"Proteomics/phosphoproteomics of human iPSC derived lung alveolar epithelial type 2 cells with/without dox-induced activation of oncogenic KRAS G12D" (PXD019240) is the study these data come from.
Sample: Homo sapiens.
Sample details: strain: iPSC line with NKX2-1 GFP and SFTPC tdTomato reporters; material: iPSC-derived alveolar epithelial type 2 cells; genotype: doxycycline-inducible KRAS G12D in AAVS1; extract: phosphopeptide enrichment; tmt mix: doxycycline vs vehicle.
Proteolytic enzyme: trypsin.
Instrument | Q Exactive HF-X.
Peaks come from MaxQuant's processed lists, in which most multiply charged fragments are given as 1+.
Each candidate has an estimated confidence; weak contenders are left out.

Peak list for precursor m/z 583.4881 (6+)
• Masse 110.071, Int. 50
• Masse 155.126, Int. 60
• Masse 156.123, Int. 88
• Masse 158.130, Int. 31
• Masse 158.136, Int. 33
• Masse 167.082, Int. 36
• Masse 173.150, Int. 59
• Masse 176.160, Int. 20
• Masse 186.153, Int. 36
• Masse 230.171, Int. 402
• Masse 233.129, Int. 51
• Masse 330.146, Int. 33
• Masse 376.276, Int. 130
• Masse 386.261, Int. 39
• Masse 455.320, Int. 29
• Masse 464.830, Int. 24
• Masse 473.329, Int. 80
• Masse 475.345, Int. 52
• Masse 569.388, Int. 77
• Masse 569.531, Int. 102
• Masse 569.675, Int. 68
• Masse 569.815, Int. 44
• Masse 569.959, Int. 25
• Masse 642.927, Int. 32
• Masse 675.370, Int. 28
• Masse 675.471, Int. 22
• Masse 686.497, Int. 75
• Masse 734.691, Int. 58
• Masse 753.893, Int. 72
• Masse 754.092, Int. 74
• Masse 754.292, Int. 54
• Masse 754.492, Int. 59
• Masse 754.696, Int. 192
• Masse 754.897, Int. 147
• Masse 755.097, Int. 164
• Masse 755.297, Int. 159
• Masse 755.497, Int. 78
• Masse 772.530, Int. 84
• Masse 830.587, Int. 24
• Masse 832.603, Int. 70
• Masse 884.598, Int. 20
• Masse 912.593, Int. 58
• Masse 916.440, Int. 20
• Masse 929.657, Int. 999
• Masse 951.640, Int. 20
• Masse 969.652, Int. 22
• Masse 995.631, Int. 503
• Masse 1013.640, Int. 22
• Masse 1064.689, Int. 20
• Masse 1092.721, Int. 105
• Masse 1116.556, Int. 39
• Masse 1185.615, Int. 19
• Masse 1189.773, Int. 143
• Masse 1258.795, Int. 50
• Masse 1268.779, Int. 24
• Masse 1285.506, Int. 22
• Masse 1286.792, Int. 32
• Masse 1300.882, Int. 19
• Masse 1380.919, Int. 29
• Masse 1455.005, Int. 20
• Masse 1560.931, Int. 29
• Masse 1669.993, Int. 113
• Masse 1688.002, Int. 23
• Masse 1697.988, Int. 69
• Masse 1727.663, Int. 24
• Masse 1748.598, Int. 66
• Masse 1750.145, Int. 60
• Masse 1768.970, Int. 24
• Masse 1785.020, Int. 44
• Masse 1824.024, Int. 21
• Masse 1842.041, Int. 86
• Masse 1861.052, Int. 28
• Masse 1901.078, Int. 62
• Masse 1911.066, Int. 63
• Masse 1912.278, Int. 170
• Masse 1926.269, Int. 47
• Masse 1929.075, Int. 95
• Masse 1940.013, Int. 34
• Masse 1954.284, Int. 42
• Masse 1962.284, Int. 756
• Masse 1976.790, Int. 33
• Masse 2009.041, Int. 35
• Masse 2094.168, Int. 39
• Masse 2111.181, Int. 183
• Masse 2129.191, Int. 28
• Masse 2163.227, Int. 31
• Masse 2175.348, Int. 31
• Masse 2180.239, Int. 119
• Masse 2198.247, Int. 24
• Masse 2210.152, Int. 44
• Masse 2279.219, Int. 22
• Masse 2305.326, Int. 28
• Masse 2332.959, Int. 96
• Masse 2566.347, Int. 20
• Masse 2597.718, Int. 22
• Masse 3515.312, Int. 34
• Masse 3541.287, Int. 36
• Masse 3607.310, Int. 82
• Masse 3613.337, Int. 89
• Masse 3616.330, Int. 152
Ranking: {"[TMT6plex]-VK[TMT6plex]PETPPRQS[Phospho]HSGSIS[Phospho]PYPK[TMT6plex]VK[TMT6plex]": "45%", "[TMT6plex]-VK[TMT6plex]PET[Phospho]PPRQSHSGSIS[Phospho]PYPK[TMT6plex]VK[TMT6plex]": "25%", "[TMT6plex]-VK[TMT6plex]PETPPRQSHS[Phospho]GSIS[Phospho]PYPK[TMT6plex]VK[TMT6plex]": "20%"}
Too few site-determining ions to place the modification firmly.
Protein: Serine/arginine repetitive matrix protein 2 (SRRM2, Q9UQ35); Species: Homo sapiens
Peak annotations under the best match:
- immonium H, 110.07
- tag ion, 230.17
- y1, 376.28
- y2, 475.35
- b2, 686.50
- y3, 832.60
- a4, 884.60
- b4, 912.59
- y4, 929.66
- b5-H2O, 995.63
- b5, 1013.64
- y5, 1092.72
- y6, 1189.77
- y7-H3PO4, 1258.80
- b10-H3PO4, 1560.93
- b11-H3PO4, 1697.99
- b12-H3PO4, 1785.02
- b13-H3PO4, 1842.04
- b14-H3PO4, 1929.08
- b13, 1940.01
- b14-H2O, 2009.04
- b19-H3PO4, 2566.35